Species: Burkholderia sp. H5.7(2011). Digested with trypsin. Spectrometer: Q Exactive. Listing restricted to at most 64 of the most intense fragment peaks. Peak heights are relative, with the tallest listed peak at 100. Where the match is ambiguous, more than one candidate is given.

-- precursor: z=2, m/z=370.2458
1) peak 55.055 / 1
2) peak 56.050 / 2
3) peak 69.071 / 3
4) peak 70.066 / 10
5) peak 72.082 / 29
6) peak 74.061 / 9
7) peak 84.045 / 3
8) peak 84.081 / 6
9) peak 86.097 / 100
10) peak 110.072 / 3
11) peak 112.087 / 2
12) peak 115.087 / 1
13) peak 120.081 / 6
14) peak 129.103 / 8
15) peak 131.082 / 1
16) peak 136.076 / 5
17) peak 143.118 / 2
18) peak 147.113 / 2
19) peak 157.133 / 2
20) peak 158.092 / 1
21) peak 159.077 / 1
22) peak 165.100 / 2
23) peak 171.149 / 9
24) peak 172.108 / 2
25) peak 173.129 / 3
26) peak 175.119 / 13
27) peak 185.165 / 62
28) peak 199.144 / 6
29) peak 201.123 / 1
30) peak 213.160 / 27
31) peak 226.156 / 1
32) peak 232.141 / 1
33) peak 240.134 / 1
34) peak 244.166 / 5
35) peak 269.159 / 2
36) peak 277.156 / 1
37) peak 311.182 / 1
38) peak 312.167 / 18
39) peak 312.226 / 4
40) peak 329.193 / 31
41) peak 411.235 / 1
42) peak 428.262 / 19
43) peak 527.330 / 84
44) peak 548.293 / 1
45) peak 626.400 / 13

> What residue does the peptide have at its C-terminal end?
Arginine (R)

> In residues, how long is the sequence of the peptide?
Number of residues: 7.

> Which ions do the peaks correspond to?
70.066: P immonium | 72.082: V immonium | 86.097: L/I immonium | 112.087: R-NH3 immonium | 158.092: y1-NH3 | 171.149: internal VV-CO | 175.119: y1 | 185.165: a2 | 199.144: internal VV | 213.160: b2 | 232.141: y2 | 311.182: y3-H2O | 312.167: y3-NH3 | 312.226: b3 | 329.193: y3 | 411.235: y4-NH3 | 428.262: y4 | 527.330: y5 | 626.400: y6

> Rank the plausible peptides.
IVVVPGR (99%)